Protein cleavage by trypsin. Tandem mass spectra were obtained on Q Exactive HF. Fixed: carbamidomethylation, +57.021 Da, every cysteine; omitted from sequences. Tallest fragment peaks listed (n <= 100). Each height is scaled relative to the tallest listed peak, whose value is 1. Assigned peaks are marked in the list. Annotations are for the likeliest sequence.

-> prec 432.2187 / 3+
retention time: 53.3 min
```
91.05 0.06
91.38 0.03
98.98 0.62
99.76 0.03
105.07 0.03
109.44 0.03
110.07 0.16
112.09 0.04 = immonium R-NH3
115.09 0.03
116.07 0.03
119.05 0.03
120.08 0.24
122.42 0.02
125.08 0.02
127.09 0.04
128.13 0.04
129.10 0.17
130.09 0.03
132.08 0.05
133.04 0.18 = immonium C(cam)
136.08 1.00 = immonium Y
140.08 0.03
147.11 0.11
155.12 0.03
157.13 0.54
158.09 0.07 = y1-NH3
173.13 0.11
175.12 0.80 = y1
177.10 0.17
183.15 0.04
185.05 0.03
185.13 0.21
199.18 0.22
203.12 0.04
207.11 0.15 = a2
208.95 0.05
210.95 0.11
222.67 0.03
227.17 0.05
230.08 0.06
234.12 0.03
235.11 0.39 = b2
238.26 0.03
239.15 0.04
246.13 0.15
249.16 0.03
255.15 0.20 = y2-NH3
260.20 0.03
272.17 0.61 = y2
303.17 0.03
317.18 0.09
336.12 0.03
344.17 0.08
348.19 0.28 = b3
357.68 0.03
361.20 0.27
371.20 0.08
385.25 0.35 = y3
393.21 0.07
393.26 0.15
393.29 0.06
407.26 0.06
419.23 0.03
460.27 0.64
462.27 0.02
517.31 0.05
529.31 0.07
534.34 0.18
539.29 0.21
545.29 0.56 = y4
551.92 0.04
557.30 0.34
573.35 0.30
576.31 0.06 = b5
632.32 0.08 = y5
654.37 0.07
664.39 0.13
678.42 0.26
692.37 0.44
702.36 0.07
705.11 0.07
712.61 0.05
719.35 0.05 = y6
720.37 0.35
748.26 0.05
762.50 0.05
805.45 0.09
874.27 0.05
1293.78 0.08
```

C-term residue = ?
R, arginine.

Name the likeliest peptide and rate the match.
1) YALLDSSCIPR, very high, 99%
Likely interfering peptide: VRDVSYLVWR, 3+, precursor 431.57. Ions: y2 361.20, b3 371.20, y3 460.27, b5 557.30, y4 573.35, b6 720.37